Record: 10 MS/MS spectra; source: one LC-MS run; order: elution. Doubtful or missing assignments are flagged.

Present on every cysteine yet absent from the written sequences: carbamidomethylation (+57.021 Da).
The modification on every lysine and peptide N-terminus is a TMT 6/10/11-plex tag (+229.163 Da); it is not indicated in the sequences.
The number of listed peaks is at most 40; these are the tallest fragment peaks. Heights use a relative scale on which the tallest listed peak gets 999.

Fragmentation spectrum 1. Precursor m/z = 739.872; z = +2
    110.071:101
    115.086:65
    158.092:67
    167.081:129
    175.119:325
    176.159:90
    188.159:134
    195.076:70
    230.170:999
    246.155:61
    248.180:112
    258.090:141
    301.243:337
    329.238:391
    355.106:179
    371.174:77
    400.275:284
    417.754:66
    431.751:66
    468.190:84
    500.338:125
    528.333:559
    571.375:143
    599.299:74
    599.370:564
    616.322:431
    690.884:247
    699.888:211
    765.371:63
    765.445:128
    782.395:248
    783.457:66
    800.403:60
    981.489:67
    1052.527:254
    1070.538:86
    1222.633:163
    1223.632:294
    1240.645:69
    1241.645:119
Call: VAQAPS[Phospho]PCIAR
Probability correct: 99%
Modifications: phosphorylation on S6; Explained intensity: 71%
Assigned peaks: {"158.092": "y1-NH3+", "175.119": "y1+", "230.170": "intact tag", "246.155": "y2+", "258.090": "PC internal", "301.243": "a1+", "329.238": "b1+", "371.174": "PCI internal", "400.275": "b2+", "500.338": "a3+", "528.333": "b3+", "571.375": "a4+", "599.299": "y5-NH3+", "599.370": "b4+", "616.322": "y5+", "690.884": "prec-H3PO4++", "765.445": "b6-H3PO4+", "782.395": "y7-H3PO4+", "981.489": "y9-H3PO4+", "1052.527": "y10-H3PO4+"}

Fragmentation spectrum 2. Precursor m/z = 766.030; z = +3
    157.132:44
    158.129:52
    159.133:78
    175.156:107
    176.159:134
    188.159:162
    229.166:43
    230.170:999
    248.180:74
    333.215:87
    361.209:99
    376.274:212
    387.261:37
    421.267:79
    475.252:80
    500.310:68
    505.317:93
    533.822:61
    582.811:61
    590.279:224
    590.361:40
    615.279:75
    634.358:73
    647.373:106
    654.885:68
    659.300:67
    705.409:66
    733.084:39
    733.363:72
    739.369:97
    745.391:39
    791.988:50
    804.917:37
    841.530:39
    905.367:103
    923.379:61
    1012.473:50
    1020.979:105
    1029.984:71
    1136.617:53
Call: MNDS[Phospho]MDTSNKEEK
Probability correct: 90%
Could also be: MNDSMDTS[Phospho]NKEEK (confidence 5%)
Modifications: phosphorylation on S4; Explained intensity: 55%
Assigned peaks (best match): {"230.170": "intact tag", "333.215": "a1+", "361.209": "b1+", "376.274": "y1+", "475.252": "b2+", "505.317": "y2+", "590.279": "b3+", "634.358": "y3+", "647.373": "y7++", "659.300": "b4-H3PO4+", "733.363": "prec-H3PO4+++", "804.917": "y10-H3PO4++", "905.367": "b6-H3PO4+"}

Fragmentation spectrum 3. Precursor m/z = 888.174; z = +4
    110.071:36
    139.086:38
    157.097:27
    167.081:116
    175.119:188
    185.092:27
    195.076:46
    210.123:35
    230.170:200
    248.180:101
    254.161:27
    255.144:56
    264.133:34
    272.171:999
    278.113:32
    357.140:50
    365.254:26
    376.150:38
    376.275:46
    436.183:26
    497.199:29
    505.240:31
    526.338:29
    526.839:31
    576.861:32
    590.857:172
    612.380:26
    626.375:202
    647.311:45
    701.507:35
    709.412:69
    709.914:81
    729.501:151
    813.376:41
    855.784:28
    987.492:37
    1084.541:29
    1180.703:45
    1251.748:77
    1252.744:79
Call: AAKPGPAEAPS[Phospho]PTASPSGDAS[Phospho]PPATAPYDPR
Probability correct: 35%
Could also be: AAKPGPAEAPS[Phospho]PTAS[Phospho]PSGDASPPATAPYDPR (confidence 30%); AAKPGPAEAPS[Phospho]PTASPS[Phospho]GDASPPATAPYDPR (confidence 10%)
Assigned peaks (best match): {"157.097": "SP-CO internal", "167.081": "SP-H2O internal", "175.119": "y1+", "185.092": "SP internal", "230.170": "intact tag", "254.161": "y2-H2O+", "255.144": "y2-NH3+", "272.171": "y2+", "357.140": "PSGD internal", "365.254": "b3++", "376.150": "PYD internal", "526.338": "b7++", "526.839": "b7++ iso1", "590.857": "b8++", "626.375": "b9++", "647.311": "y5+", "701.507": "a3+", "709.412": "b11-H3PO4++", "709.914": "b11-H3PO4++ iso1", "729.501": "b3+", "987.492": "y9+", "1084.541": "y10+", "1180.703": "b8+", "1251.748": "b9+", "1252.744": "b9+ iso1"}

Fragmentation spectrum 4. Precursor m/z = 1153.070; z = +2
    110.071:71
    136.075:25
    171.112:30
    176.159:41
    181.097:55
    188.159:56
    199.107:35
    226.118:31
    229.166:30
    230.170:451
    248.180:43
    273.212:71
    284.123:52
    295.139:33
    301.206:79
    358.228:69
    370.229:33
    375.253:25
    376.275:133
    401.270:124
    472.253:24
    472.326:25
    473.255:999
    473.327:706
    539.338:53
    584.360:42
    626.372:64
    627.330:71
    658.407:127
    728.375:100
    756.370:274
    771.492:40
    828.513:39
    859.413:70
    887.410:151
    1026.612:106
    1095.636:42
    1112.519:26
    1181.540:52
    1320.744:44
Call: AGDPGEMPQS[Phospho]PTGLGQPK
Probability correct: 99%
Modifications: phosphorylation on S10; Explained intensity: 86%
Assigned peaks: {"171.112": "GL internal", "181.097": "PT-H2O internal", "199.107": "PT internal", "226.118": "PQ internal", "230.170": "intact tag", "273.212": "a1+", "284.123": "PGE internal", "301.206": "b1+", "358.228": "b2+", "376.275": "y1+", "473.255": "b3+", "473.327": "y2+", "584.360": "y3-NH3+", "627.330": "b5+", "658.407": "y4+", "728.375": "a6+", "756.370": "b6+", "771.492": "y5+", "828.513": "y6+", "859.413": "y14-H2O++", "887.410": "b7+", "1026.612": "y8+", "1095.636": "y9-H3PO4+", "1112.519": "b9+", "1181.540": "b10-H3PO4+", "1320.744": "y11-H3PO4+"}

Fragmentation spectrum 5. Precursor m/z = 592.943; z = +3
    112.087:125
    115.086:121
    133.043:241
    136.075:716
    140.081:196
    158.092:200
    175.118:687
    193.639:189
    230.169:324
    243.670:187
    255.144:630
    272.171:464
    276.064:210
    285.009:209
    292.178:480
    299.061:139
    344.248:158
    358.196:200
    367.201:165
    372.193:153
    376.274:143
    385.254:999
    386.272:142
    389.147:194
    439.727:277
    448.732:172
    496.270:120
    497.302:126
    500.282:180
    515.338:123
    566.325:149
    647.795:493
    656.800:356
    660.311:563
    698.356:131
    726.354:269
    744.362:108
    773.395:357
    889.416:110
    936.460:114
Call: RQS[Phospho]CYLCDLPR
Probability correct: 99%
Modifications: phosphorylation on S3; Explained intensity: 69%
Assigned peaks: {"112.087": "imm. R-NH3", "133.043": "imm. C(cam)", "136.075": "imm. Y", "158.092": "y1-NH3+", "175.118": "y1+", "193.639": "b1++", "230.169": "intact tag", "255.144": "y2-NH3+", "272.171": "y2+", "276.064": "CD internal", "292.178": "b3-H3PO4++", "372.193": "b4-H3PO4++", "385.254": "y3+", "386.272": "b1+", "389.147": "LCD internal", "497.302": "b2-NH3+", "500.282": "y4+", "647.795": "b8-H3PO4++", "660.311": "y5+", "773.395": "y6+", "936.460": "y7+"}

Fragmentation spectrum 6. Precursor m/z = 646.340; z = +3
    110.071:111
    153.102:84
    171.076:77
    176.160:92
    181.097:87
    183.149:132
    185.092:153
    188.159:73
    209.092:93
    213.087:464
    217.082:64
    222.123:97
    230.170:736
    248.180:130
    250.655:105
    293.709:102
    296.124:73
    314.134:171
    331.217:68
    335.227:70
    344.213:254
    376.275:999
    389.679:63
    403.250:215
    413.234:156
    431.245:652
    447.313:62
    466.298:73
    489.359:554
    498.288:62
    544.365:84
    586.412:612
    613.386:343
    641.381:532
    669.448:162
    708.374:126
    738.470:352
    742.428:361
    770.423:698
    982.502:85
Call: NSPLEPDTST[Phospho]PLK
Probability correct: 90%
Modifications: phosphorylation on T10; Explained intensity: 79%
Assigned peaks: {"185.092": "SP internal", "213.087": "PD internal", "217.082": "DT internal", "230.170": "intact tag", "293.709": "y3++", "296.124": "PDT-H2O internal", "314.134": "PDT internal", "335.227": "y4-H3PO4++", "344.213": "b1+", "376.275": "y1+", "403.250": "a2+", "413.234": "b2-H2O+", "431.245": "b2+", "489.359": "y2+", "586.412": "y3+", "613.386": "a4+", "641.381": "b4+", "669.448": "y4-H3PO4+", "742.428": "a5+", "770.423": "b5+", "982.502": "b7+"}

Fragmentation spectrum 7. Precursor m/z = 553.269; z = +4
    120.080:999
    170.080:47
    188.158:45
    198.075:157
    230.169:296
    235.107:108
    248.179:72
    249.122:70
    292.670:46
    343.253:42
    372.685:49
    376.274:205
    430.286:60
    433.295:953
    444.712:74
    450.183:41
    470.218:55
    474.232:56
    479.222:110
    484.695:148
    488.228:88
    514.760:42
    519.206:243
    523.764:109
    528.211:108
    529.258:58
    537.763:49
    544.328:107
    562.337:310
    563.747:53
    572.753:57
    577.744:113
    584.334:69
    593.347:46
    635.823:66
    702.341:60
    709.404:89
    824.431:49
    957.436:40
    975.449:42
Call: RES[Phospho]CGSSVLTDFEGK
Probability correct: 99%
Modifications: phosphorylation on S3; Explained intensity: 72%
Assigned peaks: {"120.080": "imm. F", "230.169": "intact tag", "292.670": "b3-H3PO4++", "372.685": "b4-H3PO4++", "376.274": "y1+", "433.295": "y2+", "444.712": "b6-H3PO4++", "450.183": "b5++", "484.695": "b6-H2O++", "488.228": "b7-H3PO4++", "528.211": "b7-H2O++", "537.763": "b8-H3PO4++", "544.328": "y3-H2O+", "562.337": "y3+", "577.744": "b8-H2O++", "584.334": "b3-H3PO4+", "702.341": "b11-H3PO4++", "709.404": "y4+", "824.431": "y5+", "975.449": "b7-H3PO4+"}

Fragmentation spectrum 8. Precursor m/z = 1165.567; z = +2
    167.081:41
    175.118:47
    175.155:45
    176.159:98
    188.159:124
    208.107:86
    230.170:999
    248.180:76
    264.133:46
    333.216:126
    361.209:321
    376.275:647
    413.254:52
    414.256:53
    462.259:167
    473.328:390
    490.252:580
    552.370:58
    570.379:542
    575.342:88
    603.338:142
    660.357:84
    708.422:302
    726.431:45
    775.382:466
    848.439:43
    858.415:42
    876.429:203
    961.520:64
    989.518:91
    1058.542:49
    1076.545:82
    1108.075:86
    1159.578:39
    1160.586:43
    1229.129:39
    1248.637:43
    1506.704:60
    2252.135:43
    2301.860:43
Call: MEIGDTLSTAEESS[Phospho]PPK
Probability correct: 90%
Could also be: MEIGDTLSTAEES[Phospho]SPPK (confidence 10%)
Modifications: phosphorylation on S14; Explained intensity: 82%
Assigned peaks (best match): {"230.170": "intact tag", "333.216": "a1+", "361.209": "b1+", "376.275": "y1+", "462.259": "a2+", "473.328": "y2+", "490.252": "b2+", "552.370": "y3-H2O+", "570.379": "y3+", "575.342": "a3+", "603.338": "b3+", "660.357": "b4+", "726.431": "y5-H3PO4+", "775.382": "b5+", "848.439": "a6+", "858.415": "b6-H2O+", "876.429": "b6+", "961.520": "a7+", "989.518": "b7+", "1058.542": "b8-H2O+", "1076.545": "b8+", "1159.578": "b9-H2O+", "1160.586": "b9-H2O+ iso1", "1248.637": "b10+", "1506.704": "b12+"}

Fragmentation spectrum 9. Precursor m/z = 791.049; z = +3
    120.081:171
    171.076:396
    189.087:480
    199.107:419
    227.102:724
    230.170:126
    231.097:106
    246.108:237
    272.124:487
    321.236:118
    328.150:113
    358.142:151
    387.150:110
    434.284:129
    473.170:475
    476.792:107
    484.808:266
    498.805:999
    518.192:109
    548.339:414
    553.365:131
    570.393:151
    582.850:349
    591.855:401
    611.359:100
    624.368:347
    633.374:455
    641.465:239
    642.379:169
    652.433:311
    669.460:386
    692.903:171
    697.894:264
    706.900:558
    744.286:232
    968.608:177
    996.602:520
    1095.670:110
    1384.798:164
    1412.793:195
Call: RLAVPTEVSTEVPEMDTS[Phospho]T
Probability correct: 75%
Could also be: RLAVPTEVSTEVPEMDT[Phospho]ST (confidence 20%)
Assigned peaks (best match): {"189.087": "y2-H3PO4+", "199.107": "PT internal", "227.102": "PE internal", "230.170": "intact tag", "231.097": "TE internal", "328.150": "PTE internal", "358.142": "PEM internal", "434.284": "b6++", "473.170": "PEMD internal", "498.805": "b7++", "548.339": "b8++", "553.365": "b3-NH3+", "570.393": "b3+", "582.850": "b9-H2O++", "591.855": "b9++", "633.374": "b10-H2O++", "641.465": "a4+", "642.379": "b10++", "652.433": "b4-NH3+", "669.460": "b4+", "697.894": "b11-H2O++", "706.900": "b11++", "968.608": "a7+", "996.602": "b7+", "1095.670": "b8+", "1384.798": "a11+", "1412.793": "b11+"}

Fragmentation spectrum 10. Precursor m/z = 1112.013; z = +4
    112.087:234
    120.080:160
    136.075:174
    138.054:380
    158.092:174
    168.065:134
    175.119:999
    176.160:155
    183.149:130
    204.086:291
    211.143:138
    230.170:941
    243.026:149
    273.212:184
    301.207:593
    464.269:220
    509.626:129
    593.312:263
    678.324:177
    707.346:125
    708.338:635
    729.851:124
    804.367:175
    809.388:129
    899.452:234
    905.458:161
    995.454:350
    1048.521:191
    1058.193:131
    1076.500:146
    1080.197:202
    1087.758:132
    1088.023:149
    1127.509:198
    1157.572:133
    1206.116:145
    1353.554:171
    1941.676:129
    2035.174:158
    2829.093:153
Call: AYEDTADDGGELADERPAFPMVTAPLAQPERGS[Phospho]MGSLDR
Probability correct: 75%
Could also be: AYEDTADDGGELADERPAFPMVT[Phospho]APLAQPERGSMGSLDR (confidence 5%); AYEDTADDGGELADERPAFPMVTAPLAQPERGSMGS[Phospho]LDR (confidence 5%)
Assigned peaks (best match): {"112.087": "imm. R-NH3", "120.080": "imm. F", "136.075": "imm. Y", "158.092": "y1-NH3+", "175.119": "y1+", "183.149": "PL-CO internal", "211.143": "PL internal", "230.170": "intact tag", "273.212": "a1+", "301.207": "b1+", "464.269": "b2+", "593.312": "b3+", "678.324": "y6+", "708.338": "b4+", "809.388": "b5+", "995.454": "b7+", "1353.554": "b11+"}

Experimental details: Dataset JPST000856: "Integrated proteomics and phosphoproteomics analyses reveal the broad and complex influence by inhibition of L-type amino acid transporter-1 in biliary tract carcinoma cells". This sample is of Homo sapiens origin. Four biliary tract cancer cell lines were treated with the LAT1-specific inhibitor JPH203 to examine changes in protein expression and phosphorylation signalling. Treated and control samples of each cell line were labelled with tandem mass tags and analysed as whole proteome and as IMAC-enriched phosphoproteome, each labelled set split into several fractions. Sample details: strain: KKU-213; material: biliary tract cancer cells; extract: IMAC phosphopeptide enrichment. Protease used: trypsin. Which instrument? Q Exactive.